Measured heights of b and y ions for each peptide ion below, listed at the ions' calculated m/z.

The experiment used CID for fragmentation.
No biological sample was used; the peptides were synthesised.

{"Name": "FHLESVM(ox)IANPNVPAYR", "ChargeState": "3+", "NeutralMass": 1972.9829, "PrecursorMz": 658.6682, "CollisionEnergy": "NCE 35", "mz": [816.4363,506.2722,579.7842,522.7628,408.7218,734.8663,930.4792,487.2442,409.2194,465.7432,860.3971,1158.5612,605.3406,1044.5183,973.4811,253.6397,557.8038,818.9113,900.4429,631.3215,430.7022,713.3617,719.3835,628.3106,685.3321,913.9645,1001.5163,527.2612,285.1346,398.2187,501.2618,614.2933,1114.6003], "i": [100,93,61,58,57,56,51,34,32,31,22,20,14,14,12,11,11,11,11,10,8,8,8,6,6,5,5,4,3,3,3,3,1], "ion": ["y7","y4","b10++","b9++","y7++","b13++","y8","b8++","y3","y8++","b7","b10","y5","b9","b8","y4++","y10++","b15++","b16++","y11++","b7++","b6","y6","b11++","b12++","y16++","y9","b4","b2","b3","y9++","b5","y10"]}

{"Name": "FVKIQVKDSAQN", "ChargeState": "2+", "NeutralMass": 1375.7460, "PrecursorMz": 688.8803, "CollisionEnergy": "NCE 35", "mz": [622.8535,565.8118,662.3104,1002.5214,488.3231,889.4374,715.4501,615.3461,616.3817,761.3788,558.8242,1116.6411,958.5720,375.2391,479.7896,523.3057,534.2155,1130.6165,445.2223,501.7644,843.5451,1244.6997,261.1194,358.2287,381.1931,1045.6040], "i": [100,93,67,48,33,33,30,22,22,22,19,19,15,11,11,11,11,11,7,7,7,7,4,4,4,4], "ion": ["b11++","y10++","y6","y9","b4","y8","b6","y11++","b5","y7","b10++","b10","b8","b3","b8++","b9++","y5","y10","y8++","y9++","b7","b11","y2","b6++","y7++","b9"]}

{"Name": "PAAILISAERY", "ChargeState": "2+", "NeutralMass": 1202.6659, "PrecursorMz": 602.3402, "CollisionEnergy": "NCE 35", "mz": [511.8033,625.2940,738.3781,851.4622,466.3024,579.3865,538.2620,353.2183,467.2249,240.1343,1035.5834,666.4185,964.5462,338.1823,553.8138,737.4556,866.4982,1106.6205,1022.5993], "i": [100,85,84,72,50,38,32,30,23,22,22,15,14,8,5,5,4,4,3], "ion": ["b10++","y5","y6","y7","b5","b6","y4","b4","y3","b3","y9","b7","y8","y2","y10++","b8","b9","y10","b10"]}

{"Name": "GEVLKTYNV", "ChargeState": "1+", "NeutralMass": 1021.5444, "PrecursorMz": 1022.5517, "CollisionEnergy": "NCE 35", "mz": [791.4298,905.4727,628.3665,737.4192,624.3351,399.2238,836.4876,527.3188,286.1397,496.2402], "i": [100,80,74,49,47,29,29,27,3,1], "ion": ["b7","b8","b6","y6","y5","b4","y7","b5","b3","y4"]}

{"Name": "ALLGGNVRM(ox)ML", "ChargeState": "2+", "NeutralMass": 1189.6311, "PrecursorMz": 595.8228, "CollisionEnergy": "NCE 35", "mz": [530.2755,503.7623,893.4332,464.7553,566.2789,836.4117,1006.5172,665.3473,928.5033,298.2125,560.3043,779.3903,781.4679,185.1284,355.2340,410.1778,625.3668,263.1424,412.2554,526.2984,1059.5438,418.7095,447.2202], "i": [100,55,24,21,12,9,8,5,5,4,4,4,4,3,3,3,3,2,2,2,2,1,1], "ion": ["b10++","y9++","y8","b9++","y4","y7","y9","y5","b9","b3","y10++","y6","b8","b2","b4","y3","b7","y2","b5","b6","b10","y7++","y8++"]}

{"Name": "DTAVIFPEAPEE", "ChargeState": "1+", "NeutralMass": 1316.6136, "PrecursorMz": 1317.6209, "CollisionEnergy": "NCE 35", "mz": [944.4724,671.2883,818.3567,931.4407,647.3399,445.1929,873.4352,1170.5677,374.1558,1030.5092,500.2715,1101.5463,744.3926,1041.5251], "i": [100,89,54,12,11,6,6,6,4,3,2,2,1,1], "ion": ["b9","y6","y7","y8","b6","y4","b8","b11","y3","y9","b5","y10","b7","b10"]}

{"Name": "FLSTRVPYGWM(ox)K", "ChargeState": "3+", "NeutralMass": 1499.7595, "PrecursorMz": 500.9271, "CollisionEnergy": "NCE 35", "mz": [620.8108,261.1598,482.7662,399.1862,677.8343,352.7081,577.2948,700.3123,797.3651,537.2490,704.4090], "i": [100,11,4,3,3,2,2,2,2,1,1], "ion": ["y10++","b2","b8++","y6++","b11++","b6++","y9++","y5","y6","y4","b6"]}

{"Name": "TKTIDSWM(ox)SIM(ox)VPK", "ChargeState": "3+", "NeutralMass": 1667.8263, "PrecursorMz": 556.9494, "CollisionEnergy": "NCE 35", "mz": [690.3855,490.2694,713.3412,419.2141,720.3491,244.1656,444.2816,512.2537,837.4209,613.2832,832.4199,603.3535,646.3406,663.8071,416.7136,343.2340,533.7473,761.8677,230.1499,331.1976,590.2894,669.8253,784.3965,245.6383,345.6964,979.4553], "i": [100,79,76,59,45,38,34,34,34,31,31,24,24,24,21,17,17,17,14,14,14,10,10,7,7,3], "ion": ["y6","y4","b12++","y7++","y12++","y2","b4","y8++","y7","y10++","b7","y5","b6","b11++","b7++","y3","b9++","b13++","b2","b3","b10++","y11++","y13++","y4++","y6++","b8"]}

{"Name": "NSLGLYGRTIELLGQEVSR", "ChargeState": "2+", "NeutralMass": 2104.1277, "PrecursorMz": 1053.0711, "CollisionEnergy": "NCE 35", "mz": [901.5101,1030.5527,1204.6321,1244.6844,1430.8002,675.3420,788.4261,1143.6368,1317.7162,1744.9229,861.4577,952.5336,996.0496,962.5054,1075.5895,1487.8217,1931.0233,361.2194,729.4072,867.4809,895.9916,1615.8802,490.2620,618.3206,810.9388,872.9650,700.8964,922.4993,1843.9912,372.1878,659.3617,715.9037,966.0153], "i": [100,73,73,49,39,34,27,24,24,22,20,20,20,12,12,12,12,10,10,10,10,10,7,7,7,7,5,5,5,2,2,2,2], "ion": ["y8","y9","b11","y11","b13","y6","y7","y10","b12","b16","b8","y17++","y18++","b9","b10","b14","b18","y3","y13++","y15++","y16++","b15","y4","y5","y14++","b16++","y12++","b17++","b17","b4","b12++","b13++","b18++"]}

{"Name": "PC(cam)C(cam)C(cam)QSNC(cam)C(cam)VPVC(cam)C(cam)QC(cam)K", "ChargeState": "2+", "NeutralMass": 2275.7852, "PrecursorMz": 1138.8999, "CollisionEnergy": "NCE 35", "mz": [951.3845,1326.4153,755.2633,1050.4529,1522.5364,1370.5142,1571.5892,907.2855,1210.4835,706.2106,1484.5571,595.2327,1682.5670,793.2426,1010.3582,1090.3735,1227.3468,1859.6783,418.1213,578.1520,1067.3162,1699.6477], "i": [100,29,13,9,9,7,7,6,6,5,5,4,3,2,2,2,2,2,1,1,1,1], "ion": ["y7","b10","y5","y8","b12","y10","y12","b7","y9","b5","y11","y4","b13","b6","y15++","y16++","b9","y14","b3","b4","b8","y13"]}

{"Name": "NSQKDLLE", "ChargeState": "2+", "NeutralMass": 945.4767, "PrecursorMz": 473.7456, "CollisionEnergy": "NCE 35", "mz": [799.4308,148.0604,400.2191,686.3468,745.4091,261.1445,373.2082,617.3505,416.7242,202.0822,374.2286,458.2358,330.1408,343.6770,573.2627,489.2555,832.4411], "i": [100,34,34,28,23,19,18,18,13,7,7,7,6,3,3,2,1], "ion": ["b7","y1","b7++","b6","y6","y2","y6++","y5","y7++","b2","y3","b4","b3","b6++","b5","y4","y7"]}